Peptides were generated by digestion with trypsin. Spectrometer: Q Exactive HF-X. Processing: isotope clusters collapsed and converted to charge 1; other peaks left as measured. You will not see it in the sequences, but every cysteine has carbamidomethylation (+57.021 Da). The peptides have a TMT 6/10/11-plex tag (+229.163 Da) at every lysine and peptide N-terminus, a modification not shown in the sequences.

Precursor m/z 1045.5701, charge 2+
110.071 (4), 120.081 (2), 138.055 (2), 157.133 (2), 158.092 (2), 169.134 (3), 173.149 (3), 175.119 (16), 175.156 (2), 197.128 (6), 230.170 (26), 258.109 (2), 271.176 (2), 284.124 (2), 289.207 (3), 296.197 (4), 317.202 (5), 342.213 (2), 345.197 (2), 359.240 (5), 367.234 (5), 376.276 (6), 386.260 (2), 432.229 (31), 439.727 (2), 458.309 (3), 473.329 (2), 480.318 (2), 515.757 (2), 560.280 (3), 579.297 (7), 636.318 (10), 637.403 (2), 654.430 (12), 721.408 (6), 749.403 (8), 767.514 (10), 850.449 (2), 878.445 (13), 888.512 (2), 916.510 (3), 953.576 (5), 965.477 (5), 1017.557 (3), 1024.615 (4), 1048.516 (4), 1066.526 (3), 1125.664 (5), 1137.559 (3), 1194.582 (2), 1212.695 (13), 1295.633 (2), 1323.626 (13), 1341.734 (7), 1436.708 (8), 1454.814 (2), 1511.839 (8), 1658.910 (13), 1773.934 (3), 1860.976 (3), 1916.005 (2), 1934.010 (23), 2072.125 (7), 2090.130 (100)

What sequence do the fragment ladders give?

In neutral form, the 2+ precursor at m/z 1045.5701 has a mass of 2089.126 Da.

y ladder from the C-terminus, baseline water + proton = 19.018:
y1 175.119: +156.101 = R
y3 359.240: +184.121 = possibly A + L/I
y4 458.309: +99.069 = V
y6 654.430: +196.121 = possibly P + V
y7 767.514: +113.084 = L/I
y? 953.576: +186.062 = possibly W, or A + D, or E + G
y? 1024.615: +71.039 = A
y? 1125.664: +101.049 = T
y? 1212.695: +87.031 = S
y? 1341.734: +129.039 = E
y? 1454.814: +113.080 = L/I
y? 1511.839: +57.025 = G
y? 1658.910: +147.071 = F
y? 1773.934: +115.024 = D
Delta (MH+ - last y): 316.20 = S with the terminal +229.16

The b ions, taken from the N-terminus, build up from a proton (1.007):
b1 317.202: +316.195 = S with the terminal +229.16
b2 432.229: +115.027 = D
b3 579.297: +147.068 = F
b4 636.318: +57.021 = G
b5 749.403: +113.085 = L/I
b6 878.445: +129.042 = E
b7 965.477: +87.032 = S
b8 1066.526: +101.049 = T
b9 1137.559: +71.033 = A
b10 1194.582: +57.023 = G
b11 1323.626: +129.044 = E
b12 1436.708: +113.082 = L/I
b? 1916.005: +479.297 = an unread stretch
Subtract the last b ion from the whole peptide (MH+, less water): 156.12 = R

What the steps support is SDFGLESTAGEL[gap 196.121]V[gap 184.121]R; they leave the rest open. L stands for leucine or isoleucine, which have the same mass.

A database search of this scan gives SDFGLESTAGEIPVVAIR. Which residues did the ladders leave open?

196.121: PV, 196.121 by calculation
184.121: AI, 184.121 by calculation
Total: 2089.126 Da calculated, 2089.126 Da from the precursor.

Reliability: confident, 99%
Peak annotations: Imm-F 120.081, y1-NH3+ 158.092, internal PV-CO 169.134, y1+ 175.119, internal PV 197.128, whole tag 230.170, internal AGE 258.109, y2-NH3+ 271.176, a1+ 289.207, internal PVV 296.197, b1+ 317.202, y3-NH3+ 342.213, y3+ 359.240, internal PVVA 367.234, b2+ 432.229, y4+ 458.309, internal PVVAI 480.318, b3+ 579.297, b4+ 636.318, y6-NH3+ 637.403, y6+ 654.430, a5+ 721.408, b5+ 749.403, y7+ 767.514, a6+ 850.449, b6+ 878.445, y9+ 953.576, b7+ 965.477, y10+ 1024.615, b8-H2O+ 1048.516, b8+ 1066.526, y11+ 1125.664, b9+ 1137.559, b10+ 1194.582, y12+ 1212.695, a11+ 1295.633, b11+ 1323.626, y13+ 1341.734, b12+ 1436.708, y14+ 1454.814, y15+ 1511.839, y16+ 1658.910, y17+ 1773.934, b17+ 1916.005, p+ 2090.130